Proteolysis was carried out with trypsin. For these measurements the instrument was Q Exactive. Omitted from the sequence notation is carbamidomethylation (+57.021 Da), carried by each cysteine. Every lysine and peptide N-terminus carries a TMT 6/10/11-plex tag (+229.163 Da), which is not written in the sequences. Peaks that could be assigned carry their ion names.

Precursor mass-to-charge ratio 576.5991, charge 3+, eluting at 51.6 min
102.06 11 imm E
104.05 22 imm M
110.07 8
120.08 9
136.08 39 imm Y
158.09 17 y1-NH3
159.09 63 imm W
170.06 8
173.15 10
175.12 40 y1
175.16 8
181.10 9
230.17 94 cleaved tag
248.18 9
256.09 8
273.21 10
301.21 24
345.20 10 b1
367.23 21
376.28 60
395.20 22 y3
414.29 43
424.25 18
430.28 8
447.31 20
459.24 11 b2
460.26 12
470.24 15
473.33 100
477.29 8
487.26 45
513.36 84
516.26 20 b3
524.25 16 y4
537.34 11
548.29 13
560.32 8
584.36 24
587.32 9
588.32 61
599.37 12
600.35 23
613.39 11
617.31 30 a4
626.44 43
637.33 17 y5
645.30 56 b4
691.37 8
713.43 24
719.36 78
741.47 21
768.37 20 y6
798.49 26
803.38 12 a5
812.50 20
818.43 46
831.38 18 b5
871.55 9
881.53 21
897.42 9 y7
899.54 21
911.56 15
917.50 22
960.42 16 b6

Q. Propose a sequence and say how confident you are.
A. DNGEWEMIEGYR (99%)
Likely interfering peptide: ETQMVVVILPTNR/3 at m/z 577.00, with b2 460.26, y4 487.26, b3 588.32, y5 600.35, y6 713.43, b4 719.36, y7 812.50, b5 818.43, y8 911.56, b6 917.50